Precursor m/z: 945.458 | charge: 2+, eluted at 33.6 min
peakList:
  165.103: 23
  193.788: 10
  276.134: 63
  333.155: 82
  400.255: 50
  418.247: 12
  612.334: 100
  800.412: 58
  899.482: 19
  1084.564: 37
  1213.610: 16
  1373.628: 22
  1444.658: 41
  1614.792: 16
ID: FQGLAC[+57.0215]EGQVSTPDGPVK
Confidence in the match: 99%
Elemental formula: C81H128N22O28S
Calculated monoisotopic mass: 1888.8989 Da
Bond coverage: 10 of 17
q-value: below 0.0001
Protein: Peptidyl-tRNA hydrolase (pth, B8GZU8)
Organism: Caulobacter vibrioides
Precursor neutral mass: 1888.901 Da
Order taken from the database: F1-Q2, G8-Q9, S11-T12, P13-D14, G15-K18
Fragment ions: y4 (400.26), y6 (612.33), y8 (800.41), y9 (899.48), y11 (1084.56), y12 (1213.61), y13 (1373.63), y14 (1444.66), y16 (1614.79), b2 (276.13), b3 (333.16)

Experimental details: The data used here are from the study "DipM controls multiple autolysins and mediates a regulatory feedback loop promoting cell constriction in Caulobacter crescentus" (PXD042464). Sample source (organism): Caulobacter vibrioides. Experimental condition: strain: NA1000 derivative; material: cells; extract: anti-FLAG co-immunoprecipitation after formaldehyde crosslinking. The proteins underwent trypsin digestion. Instrument: Q Exactive Plus, HCD.